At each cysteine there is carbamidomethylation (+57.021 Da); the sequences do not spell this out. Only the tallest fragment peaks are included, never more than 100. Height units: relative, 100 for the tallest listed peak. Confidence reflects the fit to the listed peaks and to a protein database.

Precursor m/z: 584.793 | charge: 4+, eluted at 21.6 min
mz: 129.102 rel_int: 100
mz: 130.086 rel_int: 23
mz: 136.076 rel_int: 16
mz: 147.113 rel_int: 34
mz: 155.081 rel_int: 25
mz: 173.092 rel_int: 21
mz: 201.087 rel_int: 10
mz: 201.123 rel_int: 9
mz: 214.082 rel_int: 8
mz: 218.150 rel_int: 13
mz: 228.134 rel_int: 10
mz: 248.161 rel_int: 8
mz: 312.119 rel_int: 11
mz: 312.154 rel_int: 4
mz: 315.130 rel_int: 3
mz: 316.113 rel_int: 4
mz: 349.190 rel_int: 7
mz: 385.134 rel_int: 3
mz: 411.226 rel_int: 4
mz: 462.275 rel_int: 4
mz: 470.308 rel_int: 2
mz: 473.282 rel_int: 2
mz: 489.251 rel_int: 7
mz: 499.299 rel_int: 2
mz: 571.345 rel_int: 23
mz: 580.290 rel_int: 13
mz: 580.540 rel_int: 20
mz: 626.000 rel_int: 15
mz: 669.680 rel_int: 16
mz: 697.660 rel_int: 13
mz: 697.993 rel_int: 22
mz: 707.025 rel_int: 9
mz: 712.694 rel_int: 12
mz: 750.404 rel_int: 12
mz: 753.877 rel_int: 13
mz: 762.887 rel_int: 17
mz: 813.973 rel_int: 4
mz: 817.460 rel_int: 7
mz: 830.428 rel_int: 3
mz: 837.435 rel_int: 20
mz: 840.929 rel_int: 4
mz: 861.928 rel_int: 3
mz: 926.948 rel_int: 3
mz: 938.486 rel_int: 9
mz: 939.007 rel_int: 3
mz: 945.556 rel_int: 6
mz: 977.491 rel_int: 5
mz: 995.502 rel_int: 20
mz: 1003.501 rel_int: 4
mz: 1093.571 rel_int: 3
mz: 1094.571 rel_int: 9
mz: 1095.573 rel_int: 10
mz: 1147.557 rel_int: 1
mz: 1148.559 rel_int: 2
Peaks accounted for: 147.113 y1, 218.150 y2, 349.190 y3, 462.275 y4, 817.460 y7, 945.556 y8, 473.282 y8²⁺, 626.000 y15³⁺, 669.680 y16³⁺, 712.694 y17³⁺, 201.087 b2, 129.102 y1-H2O, 130.086 y1-NH3, 201.123 y2-NH3, 995.502 y16-NH3²⁺, 312.119 b3-H2O, 173.092 a2, 580.290 prec-H2O⁴⁺, 580.540 prec-NH3⁴⁺, 228.134 internal VQ
Best match: EAEMEEHREHIKVQQLMAK (99%)
Modifications: none | Formula: C98H162N30O32S2 | Calculated mass: 2335.1413 Da | Share of listed intensity explained: 56% | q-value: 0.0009 | Species: Homo sapiens | Order taken from the database: E1-A2, E5-I11, V13-Q15

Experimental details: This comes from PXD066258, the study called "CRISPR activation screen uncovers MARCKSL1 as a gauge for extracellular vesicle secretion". Species: Homo sapiens. Proteins were proteolysed with trypsin. MS2 fragmentation method: HCD.